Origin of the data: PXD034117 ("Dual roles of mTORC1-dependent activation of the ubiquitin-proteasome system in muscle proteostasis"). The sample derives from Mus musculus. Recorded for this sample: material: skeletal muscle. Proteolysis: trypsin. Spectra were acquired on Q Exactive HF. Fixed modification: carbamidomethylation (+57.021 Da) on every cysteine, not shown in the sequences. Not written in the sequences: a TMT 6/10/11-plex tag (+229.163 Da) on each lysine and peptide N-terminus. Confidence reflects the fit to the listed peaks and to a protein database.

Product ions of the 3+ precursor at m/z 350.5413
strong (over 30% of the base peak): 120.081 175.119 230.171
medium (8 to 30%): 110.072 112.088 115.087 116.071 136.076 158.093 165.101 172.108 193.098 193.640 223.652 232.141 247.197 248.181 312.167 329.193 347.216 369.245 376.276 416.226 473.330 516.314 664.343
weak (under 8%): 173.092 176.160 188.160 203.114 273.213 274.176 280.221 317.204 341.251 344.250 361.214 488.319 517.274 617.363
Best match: RFTSPGR
Confidence: very strong, 99%
Other possibilities: none
PTMs: only the fixed ones
Formula: C43[13C]4H77N14[15N]O12
Intensity explained: 55%
Bond coverage: 6 of 6
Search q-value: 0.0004
Order not fixed by the main ion series: none
Peaks accounted for:
112.088 immonium R-NH3
120.081 immonium F
158.093 y1-NH3
165.101 y3^2
175.119 y1
193.640 b1^2
230.171 intact tag
232.141 y2
312.167 y3-NH3
329.193 y3
361.214 b4^2
416.226 y4
516.314 b2-NH3
517.274 y5
617.363 b3-NH3
664.343 y6